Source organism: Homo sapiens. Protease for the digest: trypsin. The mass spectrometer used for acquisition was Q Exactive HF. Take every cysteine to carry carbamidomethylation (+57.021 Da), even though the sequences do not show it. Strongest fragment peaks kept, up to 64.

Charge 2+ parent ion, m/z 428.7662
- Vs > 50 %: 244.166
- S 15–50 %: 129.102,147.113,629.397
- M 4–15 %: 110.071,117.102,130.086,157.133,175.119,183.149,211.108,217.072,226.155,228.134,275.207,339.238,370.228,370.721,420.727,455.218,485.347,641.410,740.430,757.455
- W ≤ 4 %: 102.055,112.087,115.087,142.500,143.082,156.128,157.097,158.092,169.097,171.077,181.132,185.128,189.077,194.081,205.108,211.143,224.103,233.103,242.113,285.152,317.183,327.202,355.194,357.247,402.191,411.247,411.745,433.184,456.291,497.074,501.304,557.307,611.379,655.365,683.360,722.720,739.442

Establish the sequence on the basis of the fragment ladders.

The 2+ precursor ion, m/z 428.7662, has neutral mass 855.518 Da.

y-ion ladder, read starting at the C-terminus, from H2O plus a proton (19.018):
y1 147.113: +128.095 = K
y2 275.207: +128.094 = K
y4 485.347: +210.140 = a gap that fits L/I + P (order open)
y6 629.397: +144.050 = a gap that fits G + S (order open)
y7 757.455: +128.058 = Q
Delta (MH+ - last y): 99.07 = V

Take a proton (1.007) as the start and read the b series from the N-terminus:
b2 228.134: +227.127 = a gap that fits A + R, or L/I + N, or Q + V (order open)
b3 285.152: +57.018 = G

Given the precursor mass, the b ion at 285.152 and the y ion at 485.347 break bonds that are 87.03 apart: S

These steps get as far as VQGS<210.140>KK, leaving the gaps open.

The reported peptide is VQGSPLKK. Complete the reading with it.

210.140 Da is PL, whose residues add up to 210.137.
Its calculated mass is 855.518 Da, and the precursor gives 855.518.

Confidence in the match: 0.99
Fragment annotation:
- y1-H2O, 129.10
- y1-NH3, 130.09
- y1, 147.11
- b2-NH3, 211.11
- internal GSP-H2O, 224.10
- b2, 228.13
- internal GSP, 242.11
- y2, 275.21
- b3, 285.15
- internal PLK, 339.24
- y7-H2O++, 370.23
- y7-NH3++, 370.72
- y4, 485.35
- y6, 629.40
- y7-H2O, 739.44
- y7-NH3, 740.43
- y7, 757.46